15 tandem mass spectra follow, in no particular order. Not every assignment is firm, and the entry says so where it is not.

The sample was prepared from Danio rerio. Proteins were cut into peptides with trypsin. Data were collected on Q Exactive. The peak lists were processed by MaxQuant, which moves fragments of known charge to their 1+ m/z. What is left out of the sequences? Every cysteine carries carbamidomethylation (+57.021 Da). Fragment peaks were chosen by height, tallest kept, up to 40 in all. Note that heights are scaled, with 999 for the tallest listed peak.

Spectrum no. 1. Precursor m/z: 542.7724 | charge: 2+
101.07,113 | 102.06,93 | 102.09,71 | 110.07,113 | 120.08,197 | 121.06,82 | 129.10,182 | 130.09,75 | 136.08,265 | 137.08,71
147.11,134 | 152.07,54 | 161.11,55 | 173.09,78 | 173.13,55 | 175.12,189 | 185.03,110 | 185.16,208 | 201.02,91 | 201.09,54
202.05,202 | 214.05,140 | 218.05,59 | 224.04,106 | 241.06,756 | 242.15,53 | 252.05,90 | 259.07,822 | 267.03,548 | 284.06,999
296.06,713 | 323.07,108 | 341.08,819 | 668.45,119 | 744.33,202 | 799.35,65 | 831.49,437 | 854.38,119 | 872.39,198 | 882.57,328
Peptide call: VLQSGYFDR (probable, 90%)
Matched intensity: 16% | Cleavages seen: 3 of 8
Fragment ions:
immonium Q: 101.07
immonium F: 120.08
immonium Y: 136.08
y1: 175.12
a2: 185.16
y6: 744.33
y7-H2O: 854.38
y7: 872.39

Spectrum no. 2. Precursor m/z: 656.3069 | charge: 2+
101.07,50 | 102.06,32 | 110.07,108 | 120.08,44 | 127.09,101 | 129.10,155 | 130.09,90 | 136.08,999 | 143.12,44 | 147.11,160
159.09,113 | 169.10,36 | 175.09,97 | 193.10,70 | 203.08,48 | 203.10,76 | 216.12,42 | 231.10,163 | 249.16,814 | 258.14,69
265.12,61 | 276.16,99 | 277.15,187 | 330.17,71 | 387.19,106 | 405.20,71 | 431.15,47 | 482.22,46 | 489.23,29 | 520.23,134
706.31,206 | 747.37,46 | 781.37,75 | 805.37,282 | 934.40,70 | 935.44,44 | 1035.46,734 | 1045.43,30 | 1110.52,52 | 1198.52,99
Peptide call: LYTEVWDEEK (confident, 99%)
Matched intensity: 84% | Cleavages seen: 9 of 9
Fragment ions:
immonium E: 102.06
y1-H2O: 129.10
y1-NH3: 130.09
immonium Y: 136.08
y1: 147.11
immonium W: 159.09
int. TE-CO: 203.10
int. TE: 231.10
a2: 249.16
y2-H2O: 258.14
int. YT: 265.12
y2: 276.16
b2: 277.15
int. TEV: 330.17
y3-H2O: 387.19
y3: 405.20
int. WDE: 431.15
b4-H2O: 489.23
y4: 520.23
y5: 706.31
y6: 805.37
y7: 934.40
y8: 1035.46
y9: 1198.52

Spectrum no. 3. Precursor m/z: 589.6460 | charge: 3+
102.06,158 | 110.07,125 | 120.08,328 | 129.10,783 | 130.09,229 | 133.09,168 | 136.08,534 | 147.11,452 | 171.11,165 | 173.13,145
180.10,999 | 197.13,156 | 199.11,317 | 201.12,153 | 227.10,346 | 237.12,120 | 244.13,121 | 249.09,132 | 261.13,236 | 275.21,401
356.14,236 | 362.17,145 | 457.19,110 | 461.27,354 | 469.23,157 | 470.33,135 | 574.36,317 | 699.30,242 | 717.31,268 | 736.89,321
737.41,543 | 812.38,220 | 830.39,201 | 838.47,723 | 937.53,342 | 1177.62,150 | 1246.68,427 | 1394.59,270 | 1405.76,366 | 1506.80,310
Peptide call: LM[Oxidation]TPEEIVTYIADKK (confident, 99%)
Matched intensity: 74% | Cleavages seen: 10 of 14
Fragment ions:
immonium E: 102.06
y1-H2O: 129.10
y1-NH3: 130.09
immonium Y: 136.08
y1: 147.11
int. TP-CO: 171.11
int. VT-CO: 173.13
b2-CH4SO: 197.13
int. TP: 199.11
int. VT: 201.12
int. PE: 227.10
int. DK: 244.13
int. M[Oxidation]T: 249.09
b2: 261.13
y2: 275.21
int. PEE: 356.14
b3: 362.17
int. TPEE: 457.19
y4: 461.27
int. PEEI: 469.23
y5: 574.36
b6-H2O: 699.30
b6: 717.31
y6: 737.41
b7-H2O: 812.38
b7: 830.39
y7: 838.47
y8: 937.53
y12: 1405.76
y13: 1506.80

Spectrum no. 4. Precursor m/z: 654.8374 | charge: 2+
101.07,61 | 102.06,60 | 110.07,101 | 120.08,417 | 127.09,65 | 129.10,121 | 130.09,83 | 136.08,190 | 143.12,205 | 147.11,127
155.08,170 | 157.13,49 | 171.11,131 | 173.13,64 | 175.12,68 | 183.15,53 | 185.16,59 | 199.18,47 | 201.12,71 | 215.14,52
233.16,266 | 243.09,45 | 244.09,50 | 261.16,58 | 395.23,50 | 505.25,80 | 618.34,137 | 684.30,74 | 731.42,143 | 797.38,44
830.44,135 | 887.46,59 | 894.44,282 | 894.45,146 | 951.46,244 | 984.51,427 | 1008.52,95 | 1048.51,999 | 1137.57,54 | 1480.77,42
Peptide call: FLPGPLQDM[Oxidation]FK (confident, 99%)
Matched intensity: 65% | Cleavages seen: 6 of 10
Fragment ions:
immonium Q: 101.07
immonium F: 120.08
int. PG-CO: 127.09
y1-H2O: 129.10
y1-NH3: 130.09
y1: 147.11
int. PG: 155.08
a2: 233.16
int. QD: 244.09
b2: 261.16
y5: 684.30
y6: 797.38
y7-CH4SO: 830.44
y8-CH4SO: 887.46
y7: 894.44
y8: 951.46
y9-CH4SO: 984.51
y9: 1048.51

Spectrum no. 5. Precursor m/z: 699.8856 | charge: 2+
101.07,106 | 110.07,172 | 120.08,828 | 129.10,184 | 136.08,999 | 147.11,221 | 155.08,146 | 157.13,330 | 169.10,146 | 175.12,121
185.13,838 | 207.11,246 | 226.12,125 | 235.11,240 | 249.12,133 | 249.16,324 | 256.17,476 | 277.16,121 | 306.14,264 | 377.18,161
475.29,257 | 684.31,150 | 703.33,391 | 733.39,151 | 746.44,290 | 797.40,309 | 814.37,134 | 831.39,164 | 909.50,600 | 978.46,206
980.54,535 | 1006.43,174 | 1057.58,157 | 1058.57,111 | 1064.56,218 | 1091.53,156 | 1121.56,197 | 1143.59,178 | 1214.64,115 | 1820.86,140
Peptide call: IAAYAYSAISQIK (confident, 99%)
Matched intensity: 58% | Cleavages seen: 7 of 12
Fragment ions:
immonium Q: 101.07
y1-H2O: 129.10
immonium Y: 136.08
y1: 147.11
a2: 157.13
b2: 185.13
int. AY-CO: 207.11
int. AY: 235.11
b3: 256.17
int. AAY: 306.14
int. AAYA: 377.18
y4: 475.29
y7: 746.44
y8: 909.50
y9: 980.54
b11-H2O: 1121.56
y10: 1143.59
y11: 1214.64

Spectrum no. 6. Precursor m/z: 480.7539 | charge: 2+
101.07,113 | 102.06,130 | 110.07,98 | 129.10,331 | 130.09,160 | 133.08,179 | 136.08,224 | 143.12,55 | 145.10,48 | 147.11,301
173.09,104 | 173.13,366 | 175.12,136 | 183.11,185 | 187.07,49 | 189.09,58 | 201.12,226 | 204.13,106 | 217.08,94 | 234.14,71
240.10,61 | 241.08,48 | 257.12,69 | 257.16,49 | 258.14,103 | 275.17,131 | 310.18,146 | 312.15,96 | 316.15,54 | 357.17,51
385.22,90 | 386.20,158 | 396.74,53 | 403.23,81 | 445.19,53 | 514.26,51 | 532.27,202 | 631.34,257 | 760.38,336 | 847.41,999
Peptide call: ISEVEQQK (confident, 99%)
Matched intensity: 78% | Cleavages seen: 7 of 7
Fragment ions:
immonium Q: 101.07
immonium E: 102.06
y1-H2O: 129.10
y1-NH3: 130.09
y1: 147.11
a2: 173.13
b2-H2O: 183.11
int. SE-CO: 189.09
b2: 201.12
int. SE: 217.08
int. QQ: 257.12
y2-H2O: 257.16
y2-NH3: 258.14
y2: 275.17
b3-H2O: 312.15
int. SEV: 316.15
int. VEQ: 357.17
y3-H2O: 385.22
y3-NH3: 386.20
y3: 403.23
int. SEVE: 445.19
y4-H2O: 514.26
y4: 532.27
y5: 631.34
y6: 760.38
y7: 847.41

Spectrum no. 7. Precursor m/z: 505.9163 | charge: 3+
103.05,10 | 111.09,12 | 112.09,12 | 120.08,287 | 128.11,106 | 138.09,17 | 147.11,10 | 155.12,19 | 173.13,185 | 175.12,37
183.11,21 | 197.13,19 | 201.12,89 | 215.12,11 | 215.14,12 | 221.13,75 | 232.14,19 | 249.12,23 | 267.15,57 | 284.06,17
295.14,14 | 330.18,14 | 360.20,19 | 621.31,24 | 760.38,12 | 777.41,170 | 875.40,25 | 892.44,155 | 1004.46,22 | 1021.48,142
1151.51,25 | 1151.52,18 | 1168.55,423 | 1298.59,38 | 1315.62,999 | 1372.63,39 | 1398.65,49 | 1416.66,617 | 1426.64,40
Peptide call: VTFFEDRNFQGR (confident, 99%)
Matched intensity: 92% | Cleavages seen: 10 of 11
Fragment ions:
immonium R-NH3: 112.09
immonium F: 120.08
a2: 173.13
y1: 175.12
b2-H2O: 183.11
b2: 201.12
y2-NH3: 215.12
int. TF-CO: 221.13
y2: 232.14
int. TF: 249.12
int. FF-CO: 267.15
int. FF: 295.14
b3-H2O: 330.18
y3: 360.20
y5: 621.31
y6-NH3: 760.38
y6: 777.41
y7-NH3: 875.40
y7: 892.44
y8-NH3: 1004.46
y8: 1021.48
y9-NH3: 1151.52
y9: 1168.55
y10-NH3: 1298.59
y10: 1315.62
y11-H2O: 1398.65
y11: 1416.66

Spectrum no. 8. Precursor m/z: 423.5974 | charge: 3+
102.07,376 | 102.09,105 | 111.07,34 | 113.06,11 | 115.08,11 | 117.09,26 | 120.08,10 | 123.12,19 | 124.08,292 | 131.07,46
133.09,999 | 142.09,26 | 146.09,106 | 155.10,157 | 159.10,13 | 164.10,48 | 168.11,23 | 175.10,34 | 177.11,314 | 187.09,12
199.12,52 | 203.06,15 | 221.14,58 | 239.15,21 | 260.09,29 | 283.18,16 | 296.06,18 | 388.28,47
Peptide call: unknown

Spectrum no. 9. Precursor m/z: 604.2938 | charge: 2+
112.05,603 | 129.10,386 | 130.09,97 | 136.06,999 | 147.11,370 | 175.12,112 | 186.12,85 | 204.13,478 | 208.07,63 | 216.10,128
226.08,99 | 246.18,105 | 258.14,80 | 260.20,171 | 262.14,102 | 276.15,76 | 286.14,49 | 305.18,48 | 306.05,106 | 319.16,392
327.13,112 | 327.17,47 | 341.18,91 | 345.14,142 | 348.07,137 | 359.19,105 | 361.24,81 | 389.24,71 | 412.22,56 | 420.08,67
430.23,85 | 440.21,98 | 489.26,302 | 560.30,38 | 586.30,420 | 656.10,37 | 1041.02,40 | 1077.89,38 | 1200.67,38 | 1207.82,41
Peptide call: no peptide assigned

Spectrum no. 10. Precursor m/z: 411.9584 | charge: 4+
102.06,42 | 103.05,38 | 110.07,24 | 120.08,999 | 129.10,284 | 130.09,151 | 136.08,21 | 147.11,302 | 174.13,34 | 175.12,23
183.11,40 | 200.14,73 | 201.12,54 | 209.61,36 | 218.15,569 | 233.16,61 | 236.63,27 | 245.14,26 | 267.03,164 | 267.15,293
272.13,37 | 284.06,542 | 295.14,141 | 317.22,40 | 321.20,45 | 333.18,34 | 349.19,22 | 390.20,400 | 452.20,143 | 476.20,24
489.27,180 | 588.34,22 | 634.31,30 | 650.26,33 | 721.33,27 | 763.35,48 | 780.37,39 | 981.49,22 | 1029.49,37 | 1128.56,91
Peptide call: no confident match

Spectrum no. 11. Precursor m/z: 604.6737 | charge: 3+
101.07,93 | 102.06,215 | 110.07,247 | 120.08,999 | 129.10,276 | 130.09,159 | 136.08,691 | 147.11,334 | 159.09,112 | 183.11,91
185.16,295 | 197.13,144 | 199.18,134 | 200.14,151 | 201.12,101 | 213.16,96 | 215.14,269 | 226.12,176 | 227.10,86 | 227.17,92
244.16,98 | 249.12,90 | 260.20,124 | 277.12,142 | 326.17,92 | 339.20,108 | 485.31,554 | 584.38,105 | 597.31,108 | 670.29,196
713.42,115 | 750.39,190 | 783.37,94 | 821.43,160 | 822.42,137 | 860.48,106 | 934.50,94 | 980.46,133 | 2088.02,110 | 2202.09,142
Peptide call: ELLFHQALFEVPQLK (probable, 90%)
Matched intensity: 66% | Cleavages seen: 6 of 14
Fragment ions:
immonium Q: 101.07
a1: 102.06
immonium H: 110.07
immonium F: 120.08
y1-H2O: 129.10
y1-NH3: 130.09
y1: 147.11
int. VP: 197.13
int. LL-CO: 199.18
a2: 215.14
int. PQ: 226.12
int. LL: 227.17
int. FE-CO: 249.12
y2: 260.20
int. FE: 277.12
int. EVP: 326.17
int. PQL: 339.20
y4: 485.31
y5: 584.38
y6: 713.42
b6-H2O: 750.39
b7-H2O: 821.43
b7-NH3: 822.42
y7: 860.48

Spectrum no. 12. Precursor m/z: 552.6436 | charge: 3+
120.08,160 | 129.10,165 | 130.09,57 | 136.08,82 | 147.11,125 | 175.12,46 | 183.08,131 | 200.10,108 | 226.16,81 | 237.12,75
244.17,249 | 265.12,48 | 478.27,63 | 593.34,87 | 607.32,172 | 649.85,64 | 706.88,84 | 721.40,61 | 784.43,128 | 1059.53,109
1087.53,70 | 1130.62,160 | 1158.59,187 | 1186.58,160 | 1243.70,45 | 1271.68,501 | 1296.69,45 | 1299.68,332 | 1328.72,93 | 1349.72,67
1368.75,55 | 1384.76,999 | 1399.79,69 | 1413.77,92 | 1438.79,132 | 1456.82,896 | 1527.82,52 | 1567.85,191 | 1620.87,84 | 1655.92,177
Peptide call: not identified

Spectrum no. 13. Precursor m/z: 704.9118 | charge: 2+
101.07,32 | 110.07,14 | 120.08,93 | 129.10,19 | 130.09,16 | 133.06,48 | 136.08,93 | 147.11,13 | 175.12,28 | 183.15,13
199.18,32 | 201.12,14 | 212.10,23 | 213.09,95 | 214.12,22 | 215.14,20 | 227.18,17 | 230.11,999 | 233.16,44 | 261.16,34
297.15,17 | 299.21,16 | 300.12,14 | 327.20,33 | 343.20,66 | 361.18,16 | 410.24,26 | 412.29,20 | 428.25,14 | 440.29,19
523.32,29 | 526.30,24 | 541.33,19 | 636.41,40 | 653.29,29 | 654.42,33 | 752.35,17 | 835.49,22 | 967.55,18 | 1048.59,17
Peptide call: TLQLHAFRGLPR (unlikely, 15%); else SIAAAAPVKTSAPPK (unlikely, 10%)
The evidence is split between these peptides.
Fragment ions for the leading candidate:
immonium Q: 101.07
immonium H: 110.07
immonium F: 120.08
y1: 175.12
b2: 215.14
b3: 343.20
b8: 967.55

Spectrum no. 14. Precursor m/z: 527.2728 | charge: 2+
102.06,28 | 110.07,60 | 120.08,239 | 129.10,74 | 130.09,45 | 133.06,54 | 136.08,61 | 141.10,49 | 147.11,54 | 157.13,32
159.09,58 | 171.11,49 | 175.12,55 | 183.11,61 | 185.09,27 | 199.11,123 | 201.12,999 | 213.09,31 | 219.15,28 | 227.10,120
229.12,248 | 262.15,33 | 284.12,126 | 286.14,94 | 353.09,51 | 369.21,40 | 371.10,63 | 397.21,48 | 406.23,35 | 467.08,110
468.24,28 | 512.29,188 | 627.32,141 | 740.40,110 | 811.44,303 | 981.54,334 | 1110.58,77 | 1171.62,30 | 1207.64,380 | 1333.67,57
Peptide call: no confident match

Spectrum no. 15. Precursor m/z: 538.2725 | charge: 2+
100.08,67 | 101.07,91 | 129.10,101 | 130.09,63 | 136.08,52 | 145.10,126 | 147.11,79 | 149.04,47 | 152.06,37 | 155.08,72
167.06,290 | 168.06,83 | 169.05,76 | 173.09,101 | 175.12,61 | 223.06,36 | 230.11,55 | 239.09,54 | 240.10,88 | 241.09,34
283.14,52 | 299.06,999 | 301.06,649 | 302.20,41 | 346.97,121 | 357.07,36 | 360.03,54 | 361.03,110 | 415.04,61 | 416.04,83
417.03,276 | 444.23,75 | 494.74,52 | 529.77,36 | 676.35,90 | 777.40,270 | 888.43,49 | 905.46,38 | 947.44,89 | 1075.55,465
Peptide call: no peptide assigned